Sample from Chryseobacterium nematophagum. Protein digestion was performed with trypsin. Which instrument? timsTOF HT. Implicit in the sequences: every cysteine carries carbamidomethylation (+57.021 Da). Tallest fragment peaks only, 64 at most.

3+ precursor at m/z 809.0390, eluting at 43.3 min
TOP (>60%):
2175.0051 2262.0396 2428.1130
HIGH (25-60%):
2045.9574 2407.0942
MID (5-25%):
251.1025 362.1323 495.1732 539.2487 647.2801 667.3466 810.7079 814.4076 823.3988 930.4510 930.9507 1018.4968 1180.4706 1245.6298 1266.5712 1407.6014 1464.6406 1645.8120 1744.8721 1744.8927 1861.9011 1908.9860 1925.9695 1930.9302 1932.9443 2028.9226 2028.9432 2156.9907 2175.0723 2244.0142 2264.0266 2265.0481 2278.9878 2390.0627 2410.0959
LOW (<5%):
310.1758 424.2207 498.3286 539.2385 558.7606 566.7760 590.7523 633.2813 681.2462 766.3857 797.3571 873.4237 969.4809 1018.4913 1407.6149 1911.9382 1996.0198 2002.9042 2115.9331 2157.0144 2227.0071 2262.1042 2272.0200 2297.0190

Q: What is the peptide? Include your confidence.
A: YSEDADVDRELNGFFKDNYK
Reliability: firm

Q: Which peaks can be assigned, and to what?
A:
310.1758	y2
424.2207	y3
539.2487	y4
667.3466	y5
814.4076	y6
1018.4968	y8
566.7760	y9^2
1245.6298	y10
1645.8120	y13
823.3988	y13^2
1744.8721	y14
930.4510	y15^2
1930.9302	y16
2045.9574	y17
2175.0051	y18
2262.0396	y19
251.1025	b2
495.1732	b4
681.2462	b6
1180.4706	b10
590.7523	b10^2
647.2801	b11^2
1407.6014	b12
1464.6406	b13
2115.9331	b18
2278.9878	b19
2028.9226	y17-17
2156.9907	y18-18
2244.0142	y19-18
362.1323	b3-18
797.3571	b14-18^2

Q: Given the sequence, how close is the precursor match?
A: The calculated m/z is 809.0363, so the error is +3.4 ppm.

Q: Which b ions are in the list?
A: b2, b4, b6, b10, b11, b12, b13, b18 and b19.